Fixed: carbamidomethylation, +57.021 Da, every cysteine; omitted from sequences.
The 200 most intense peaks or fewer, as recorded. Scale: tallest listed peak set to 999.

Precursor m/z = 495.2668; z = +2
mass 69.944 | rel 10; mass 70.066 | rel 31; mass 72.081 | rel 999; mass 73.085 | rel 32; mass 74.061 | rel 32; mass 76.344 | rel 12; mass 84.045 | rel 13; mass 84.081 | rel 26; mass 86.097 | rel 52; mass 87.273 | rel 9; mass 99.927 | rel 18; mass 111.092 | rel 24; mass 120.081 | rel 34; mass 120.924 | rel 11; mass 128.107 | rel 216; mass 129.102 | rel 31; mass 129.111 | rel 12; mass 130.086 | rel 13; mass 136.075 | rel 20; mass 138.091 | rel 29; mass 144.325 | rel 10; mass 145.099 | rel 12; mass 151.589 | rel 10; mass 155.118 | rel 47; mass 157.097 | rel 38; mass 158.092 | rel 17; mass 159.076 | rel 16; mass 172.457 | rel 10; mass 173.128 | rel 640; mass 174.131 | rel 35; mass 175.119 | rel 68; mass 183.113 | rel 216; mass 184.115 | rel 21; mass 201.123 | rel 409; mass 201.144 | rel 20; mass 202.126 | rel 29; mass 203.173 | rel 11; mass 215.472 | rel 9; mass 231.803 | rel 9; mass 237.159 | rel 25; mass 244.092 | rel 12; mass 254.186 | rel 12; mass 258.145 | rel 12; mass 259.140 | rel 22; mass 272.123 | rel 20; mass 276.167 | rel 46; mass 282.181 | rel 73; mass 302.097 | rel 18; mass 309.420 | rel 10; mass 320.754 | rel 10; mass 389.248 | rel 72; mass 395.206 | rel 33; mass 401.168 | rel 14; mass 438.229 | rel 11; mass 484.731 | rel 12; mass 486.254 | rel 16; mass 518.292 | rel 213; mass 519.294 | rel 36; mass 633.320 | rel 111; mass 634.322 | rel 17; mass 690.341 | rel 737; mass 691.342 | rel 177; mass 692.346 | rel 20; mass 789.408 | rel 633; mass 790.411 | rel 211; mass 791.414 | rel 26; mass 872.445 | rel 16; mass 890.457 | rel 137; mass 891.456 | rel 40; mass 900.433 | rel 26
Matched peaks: 72.081: imm(V) | 690.341: y6 | 173.128: a2 | 789.408: y7 | 201.123: b2 | 183.113: b2-H2O | 518.292: y4 | 790.411: y7 isotope | 691.342: y6 isotope | 890.457: y8 | 633.320: y5 | 282.181: b3-H2O | 389.248: y3 | 175.119: y1 | 86.097: imm(L/I) | 276.167: y2 | 891.456: y8 isotope | 157.097: int(VG) | 519.294: y4 isotope | 174.131: a2 isotope | 395.206: y7^2+ | 74.061: imm(T) | 73.085: imm(V) isotope | 129.102: int(VG-CO) | 202.126: b2 isotope | 791.414: y7 2nd isotope | 259.140: y2-NH3 | 184.115: b2-H2O isotope | 272.123: int(VGD) | 692.346: y6 2nd isotope | 302.097: int(GDE) | 634.322: y5 isotope | 158.092: y1-NH3 | 872.445: y8-H2O | 401.168: int(VGDE) | 84.045: imm(E-H2O) | 258.145: int(TVG)
Leading candidate: VTVGDEITR
Probability correct: 0.99
Modified residues: none
Elemental formula: C41H72N12O16
Calculated monoisotopic mass: 988.5189 Da
Mass error: +0.1 ppm
Bond coverage: 8 of 8
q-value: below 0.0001
Species: Bacillus atrophaeus
Neutral mass: 988.519 Da
Order not shown by the fragments: none

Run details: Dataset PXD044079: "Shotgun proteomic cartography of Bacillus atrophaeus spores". Sample: Bacillus atrophaeus ATCC 9372. Conditions of this sample: strain: ATCC 9372; material: spores; extract: SDS-PAGE single band, trypsin digest. Cleaved with trypsin. Recorded on Q Exactive HF.